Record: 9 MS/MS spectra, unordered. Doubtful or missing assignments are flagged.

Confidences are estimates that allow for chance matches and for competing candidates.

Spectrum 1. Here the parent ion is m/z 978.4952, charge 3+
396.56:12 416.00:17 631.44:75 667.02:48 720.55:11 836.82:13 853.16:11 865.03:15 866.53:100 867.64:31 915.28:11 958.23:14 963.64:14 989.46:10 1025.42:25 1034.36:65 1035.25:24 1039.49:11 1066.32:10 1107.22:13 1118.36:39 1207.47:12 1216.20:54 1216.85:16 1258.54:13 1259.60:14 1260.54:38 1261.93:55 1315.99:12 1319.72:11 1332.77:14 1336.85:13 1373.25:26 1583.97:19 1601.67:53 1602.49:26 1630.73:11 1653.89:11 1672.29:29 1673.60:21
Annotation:
mz,ion
866.53,y_8
1261.93,y_12
631.44,y_12 2+
1332.77,y_13
667.02,y_13 2+
1039.49,y_20 2+
1216.20,y_24 2+
1259.60,y_25 2+
1315.99,y_26 2+
416.00,b_3
1601.67,b_15
1034.36,b_20 2+
1260.54,b_12-H2O
836.82,b_16 2+ or b_17-H3PO4 2+
1025.42,b_20-H2O 2+ or y_21-H3PO4 2+
1118.36,b_11 or y_22 2+
867.64,y_8 isotope
1602.49,b_15 isotope
Best hit: (ac)-M(ox)LLSPVSASSSC(cam)S(ph)GVAPANIPPLLSVLK
ID confidence: 0.35
Close rivals: (ac)-M(ox)LLSPVSAS(ph)SSC(cam)SGVAPANIPPLLSVLK 0.20; (ac)-M(ox)LLSPVSASS(ph)SC(cam)SGVAPANIPPLLSVLK 0.15; (ac)-M(ox)LLSPVSASSS(ph)C(cam)SGVAPANIPPLLSVLK 0.15
These differ only in where the modification sits.
Observed mass: 2932.464 Da

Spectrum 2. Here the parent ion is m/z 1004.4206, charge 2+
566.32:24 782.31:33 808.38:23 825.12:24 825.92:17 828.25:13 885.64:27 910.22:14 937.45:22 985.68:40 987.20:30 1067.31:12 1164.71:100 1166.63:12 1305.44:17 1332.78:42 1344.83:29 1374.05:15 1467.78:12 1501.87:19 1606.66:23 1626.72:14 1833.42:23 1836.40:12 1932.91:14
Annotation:
mz,ion
566.32,y_4
782.31,y_6
1067.31,y_9
1164.71,y_10
910.22,y_16 2+
1833.42,b_17
808.38,y_14-H2O 2+
1606.66,b_16-H3PO4
Best hit: TSVSAC(cam)S(ph)APPSTSEYVER
ID confidence: 0.40
Close rivals: TSVS(ph)AC(cam)SAPPSTSEYVER 0.30; TS(ph)VSAC(cam)SAPPSTSEYVER 0.15; T(ph)SVSAC(cam)SAPPSTSEYVER 0.05
These differ only in where the modification sits.
Observed mass: 2006.827 Da

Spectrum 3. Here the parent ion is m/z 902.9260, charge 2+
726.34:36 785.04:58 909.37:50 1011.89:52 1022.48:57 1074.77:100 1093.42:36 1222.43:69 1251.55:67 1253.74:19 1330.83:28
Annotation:
mz,ion
1251.55,y_10
726.34,y_12 2+
909.37,b_8
1022.48,b_9
1093.42,b_10
1222.43,b_11
Best hit: (pyro)-QLEEANQLIAELQS(ph)R
ID confidence: 0.90
Close rivals: none
Intensity explained: 55% | Observed mass: 1803.837 Da

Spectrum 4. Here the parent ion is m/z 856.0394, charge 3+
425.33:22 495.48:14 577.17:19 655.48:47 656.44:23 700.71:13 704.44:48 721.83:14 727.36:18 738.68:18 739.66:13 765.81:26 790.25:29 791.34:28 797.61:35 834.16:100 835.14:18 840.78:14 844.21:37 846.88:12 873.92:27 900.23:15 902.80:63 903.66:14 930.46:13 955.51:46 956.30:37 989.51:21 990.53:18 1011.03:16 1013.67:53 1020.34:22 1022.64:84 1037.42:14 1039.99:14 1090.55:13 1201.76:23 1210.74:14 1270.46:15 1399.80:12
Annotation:
mz,ion
704.44,y_7
902.80,y_9
989.51,y_10
495.48,y_10 2+
1090.55,y_11
790.25,y_16 2+
873.92,y_17 2+
930.46,y_18 2+
1022.64,y_20 2+
738.68,b_13 2+
1210.74,b_23 2+
1013.67,y_20-H2O 2+
425.33,b_4-H3PO4
1037.42,b_20-H2O 2+
1201.76,b_23-H2O 2+
903.66,y_9 isotope
Best hit: LDT(ph)LPSIS(ph)M(ox)GGDLTSPTGDGNTLK
ID confidence: 0.40
Close rivals: LDT(ph)LPS(ph)ISM(ox)GGDLTSPTGDGNTLK 0.25; LDTLPS(ph)IS(ph)M(ox)GGDLTSPTGDGNTLK 0.15
These differ only in where the modification sits.
Observed mass: 2565.096 Da

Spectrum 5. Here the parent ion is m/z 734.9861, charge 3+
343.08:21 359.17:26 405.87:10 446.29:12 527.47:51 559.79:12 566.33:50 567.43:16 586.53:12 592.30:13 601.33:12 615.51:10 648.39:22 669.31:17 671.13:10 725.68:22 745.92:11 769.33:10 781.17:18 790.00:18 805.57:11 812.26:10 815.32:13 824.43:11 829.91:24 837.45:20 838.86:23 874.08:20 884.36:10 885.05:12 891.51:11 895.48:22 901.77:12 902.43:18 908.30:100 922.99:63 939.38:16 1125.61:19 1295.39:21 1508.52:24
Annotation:
mz,ion
359.17,y_3
824.43,y_8
939.38,y_9
648.39,y_13 2+
908.30,b_8
1508.52,b_14
922.99,b_18 2+
805.57,y_16-H2O 2+
592.30,b_6-H3PO4
405.87,b_8-H3PO4 2+
566.33,b_11-H2O 2+
745.92,b_14-H2O 2+
790.00,b_16-H3PO4 2+
829.91,b_16-H2O 2+
874.08,b_18-H3PO4 2+
527.47,y_10 2+ or y_5
838.86,b_16 2+ or b_17-H3PO4 2+
Best hit: HVAS(ph)TNFAPSGDDEPAPAPSR
ID confidence: 0.55
Close rivals: HVAST(ph)NFAPSGDDEPAPAPSR 0.30
These differ only in where the modification sits.
Observed mass: 2201.936 Da

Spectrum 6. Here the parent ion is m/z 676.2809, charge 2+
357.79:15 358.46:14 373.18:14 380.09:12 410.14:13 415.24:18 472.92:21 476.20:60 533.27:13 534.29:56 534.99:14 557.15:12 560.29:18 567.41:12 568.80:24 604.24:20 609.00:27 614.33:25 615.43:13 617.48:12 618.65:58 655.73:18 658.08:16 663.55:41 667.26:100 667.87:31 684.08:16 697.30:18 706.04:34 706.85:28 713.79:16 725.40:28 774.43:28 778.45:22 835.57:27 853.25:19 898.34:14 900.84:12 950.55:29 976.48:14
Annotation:
mz,ion
358.46,y_4
415.24,y_5
778.45,y_8
835.57,y_9
774.43,b_7
534.29,y_11-H3PO4 2+
476.20,b_5-H3PO4
976.48,b_9-H2O
667.26,p-H2O 2+
Best hit: ADS(ph)YGTVYGGPGK
ID confidence: 0.98
Close rivals: none
Intensity explained: 35% | Observed mass: 1350.547 Da

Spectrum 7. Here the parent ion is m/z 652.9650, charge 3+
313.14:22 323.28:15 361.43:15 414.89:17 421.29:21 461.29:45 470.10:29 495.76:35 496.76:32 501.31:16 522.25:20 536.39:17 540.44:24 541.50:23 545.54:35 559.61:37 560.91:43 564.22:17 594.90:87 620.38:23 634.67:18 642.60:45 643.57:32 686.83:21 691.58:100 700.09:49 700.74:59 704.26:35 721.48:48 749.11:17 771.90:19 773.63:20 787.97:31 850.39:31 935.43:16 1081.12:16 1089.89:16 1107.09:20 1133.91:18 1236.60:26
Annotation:
mz,ion
461.29,y_4
721.48,y_6
361.43,y_6 2+
850.39,y_7
536.39,y_15 3+
1236.60,b_12
700.74,b_13 2+
749.11,b_14 2+
540.44,y_5-H2O
470.10,b_10-H3PO4 2+
620.38,p-H3PO4 3+
Best hit: S(ph)PSSRPATTAAEYPSAQR
ID confidence: 0.30
Close rivals: SPSS(ph)RPATTAAEYPSAQR 0.25; SPS(ph)SRPATTAAEYPSAQR 0.20; SPSSRPAT(ph)TAAEYPSAQR 0.05
These differ only in where the modification sits.
Observed mass: 1955.873 Da

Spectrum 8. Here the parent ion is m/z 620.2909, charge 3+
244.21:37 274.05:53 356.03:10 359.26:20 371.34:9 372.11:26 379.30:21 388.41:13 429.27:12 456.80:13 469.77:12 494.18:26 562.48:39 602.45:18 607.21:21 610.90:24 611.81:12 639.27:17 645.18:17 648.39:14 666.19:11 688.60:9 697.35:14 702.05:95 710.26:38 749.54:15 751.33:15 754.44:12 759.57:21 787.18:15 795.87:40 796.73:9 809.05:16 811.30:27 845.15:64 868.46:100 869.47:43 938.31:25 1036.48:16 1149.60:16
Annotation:
mz,ion
244.21,y_2
359.26,y_3
639.27,y_5
710.26,y_6
845.15,y_16 2+
697.35,b_8
1036.48,b_11
1149.60,b_12
610.90,b_13 2+
751.33,b_15 2+
795.87,y_16-H3PO4 2+
469.77,b_11-H3PO4 2+
645.18,b_14-H3PO4 2+
702.05,b_15-H3PO4 2+
759.57,b_16-H3PO4 2+
Best hit: AVAAAEAIT(ph)SALAS(ph)LDPK
ID confidence: 0.80
Close rivals: AVAAAEAITS(ph)ALAS(ph)LDPK 0.20
These differ only in where the modification sits.
Observed mass: 1857.851 Da

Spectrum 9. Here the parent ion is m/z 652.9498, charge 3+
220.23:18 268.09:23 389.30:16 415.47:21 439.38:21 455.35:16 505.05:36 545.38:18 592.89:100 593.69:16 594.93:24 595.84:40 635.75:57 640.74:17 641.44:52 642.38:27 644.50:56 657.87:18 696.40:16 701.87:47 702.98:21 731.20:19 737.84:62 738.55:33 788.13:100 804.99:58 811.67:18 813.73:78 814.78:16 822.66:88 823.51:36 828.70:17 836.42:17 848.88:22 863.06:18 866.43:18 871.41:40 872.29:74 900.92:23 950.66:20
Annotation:
mz,ion
950.66,y_10
592.89,y_12 2+
439.38,y_13 3+
701.87,y_14 2+
737.84,y_15 2+
788.13,y_16 2+
871.41,y_17 2+
640.74,b_12 2+
822.66,y_17-H3PO4 2+
455.35,b_9-H3PO4 2+
813.73,b_17-H3PO4 2+
Best hit: SQS(ph)TASMPHADSTASLASK
ID confidence: 0.70
Close rivals: SQST(ph)ASMPHADSTASLASK 0.15; S(ph)QSTASMPHADSTASLASK 0.05
These differ only in where the modification sits.
Observed mass: 1955.828 Da

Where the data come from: The study asks which phosphorylation events depend on the kinase TAR1 in Chlamydomonas reinhardtii under photoautotrophic nitrogen-deficient conditions with air containing 5% CO2. Wild type, the tar1-1 mutant and a third line (C1, probably a complemented line) were sampled at 0, 0.5 and 6 h, with four replicates each, for phosphoproteomics. Protein digestion was performed with trypsin. Which instrument? LTQ Orbitrap. Fragment m/z values are accurate only to about 0.5.